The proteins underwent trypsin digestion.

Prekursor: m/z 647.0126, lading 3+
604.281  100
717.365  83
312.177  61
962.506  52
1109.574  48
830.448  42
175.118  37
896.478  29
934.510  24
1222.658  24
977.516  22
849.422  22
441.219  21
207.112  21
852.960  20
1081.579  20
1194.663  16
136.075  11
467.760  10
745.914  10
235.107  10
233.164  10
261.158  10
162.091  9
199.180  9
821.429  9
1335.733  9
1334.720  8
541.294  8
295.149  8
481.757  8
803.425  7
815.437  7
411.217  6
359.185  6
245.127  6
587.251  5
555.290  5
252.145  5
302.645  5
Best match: FSVDRPFLFLIYEHR (very high, 99%)
Modifications: none
Calculated monoisotopic mass: 1938.0152 Da
Intensity explained: 93%
Bond coverage: 13 of 14
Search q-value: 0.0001
Measured neutral mass: 1938.016 Da
Residues the ladder does not order: P6-F7
Assignments:
  136.075 imm(Y)
  175.118 y1+
  207.112 a2+
  233.164 FL-CO internal
  235.107 b2+
  245.127 PF internal
  261.158 FL internal
  295.149 y2-NH3+
  302.645 y4++
  312.177 y2+
  359.185 y5++
  441.219 y3+
  481.757 b8++
  555.290 b9++
  587.251 y4-NH3+
  604.281 y4+
  717.365 y5+
  745.914 y11++
  803.425 y12++
  821.429 a7+
  830.448 y6+
  849.422 b7+
  852.960 y13++
  896.478 y14++
  934.510 a8+
  962.506 b8+
  977.516 y7+
  1081.579 a9+
  1109.574 b9+
  1194.663 a10+
  1222.658 b10+
  1334.720 y10+
  1335.733 b11+